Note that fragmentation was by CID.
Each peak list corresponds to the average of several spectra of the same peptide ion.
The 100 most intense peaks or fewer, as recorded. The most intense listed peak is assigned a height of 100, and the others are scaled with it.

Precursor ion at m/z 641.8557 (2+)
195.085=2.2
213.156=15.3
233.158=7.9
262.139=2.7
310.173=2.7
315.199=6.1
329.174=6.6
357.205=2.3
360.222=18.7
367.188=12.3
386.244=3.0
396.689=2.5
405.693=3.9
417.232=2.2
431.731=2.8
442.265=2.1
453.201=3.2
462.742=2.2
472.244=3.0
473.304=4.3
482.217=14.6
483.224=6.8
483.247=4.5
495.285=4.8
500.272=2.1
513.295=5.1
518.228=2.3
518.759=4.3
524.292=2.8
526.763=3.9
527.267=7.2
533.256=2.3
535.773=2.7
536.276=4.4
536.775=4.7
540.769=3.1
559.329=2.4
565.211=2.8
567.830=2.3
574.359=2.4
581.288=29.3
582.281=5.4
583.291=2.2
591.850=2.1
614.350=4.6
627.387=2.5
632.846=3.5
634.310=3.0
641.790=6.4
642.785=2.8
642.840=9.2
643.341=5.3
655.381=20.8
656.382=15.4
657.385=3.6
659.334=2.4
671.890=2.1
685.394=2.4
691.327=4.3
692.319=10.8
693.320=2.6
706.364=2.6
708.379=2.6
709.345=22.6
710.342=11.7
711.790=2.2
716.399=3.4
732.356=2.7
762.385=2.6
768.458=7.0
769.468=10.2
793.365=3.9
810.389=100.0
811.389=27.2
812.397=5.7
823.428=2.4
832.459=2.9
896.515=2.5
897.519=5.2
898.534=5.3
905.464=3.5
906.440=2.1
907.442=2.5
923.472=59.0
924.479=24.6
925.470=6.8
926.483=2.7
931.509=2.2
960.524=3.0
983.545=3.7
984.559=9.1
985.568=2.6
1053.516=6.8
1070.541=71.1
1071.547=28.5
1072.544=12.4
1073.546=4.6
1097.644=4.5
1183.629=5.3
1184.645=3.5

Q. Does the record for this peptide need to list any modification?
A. Negative.

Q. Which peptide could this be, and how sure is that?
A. VLFLTQVDGYK (confidence 0.99)

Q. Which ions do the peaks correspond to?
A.
310.173,y2 +YK
367.188,y3 +G
482.217,y4 +D
581.288,y5 +V
709.345,y6 +Q
810.389,y7 +T
405.693,y7²⁺
923.472,y8 +L
1070.541,y9 +F
535.773,y9²⁺
1183.629,y10 +L
213.156,b2 +VL
360.222,b3 +F
473.304,b4 +L
574.359,b5 +T
691.327,y6-H2O
692.319,y6-NH3
793.365,y7-NH3
396.689,y7-H2O²⁺
905.464,y8-H2O
906.440,y8-NH3
1053.516,y9-NH3
526.763,y9-H2O²⁺
527.267,y9-NH3²⁺
685.394,b6-NH3
632.846,p-H2O²⁺
329.174,internal TQV
442.265,internal LTQV
483.224,y4+i
582.281,y5+i
583.291,y5+2i
693.320,y6-NH3+i
710.342,y6+i
811.389,y7+i
812.397,y7+2i
924.479,y8+i
925.470,y8+2i
926.483,y8+3i
1071.547,y9+i
1072.544,y9+2i
1073.546,y9+3i
1184.645,y10+i

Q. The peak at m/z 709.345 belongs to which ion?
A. Identity of m/z 709.345: y6 - the last 6 residues (QVDGYK), charge 1+.

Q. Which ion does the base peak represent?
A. m/z 810.389, ion y7, the last 7 residues (TQVDGYK), charge 1+.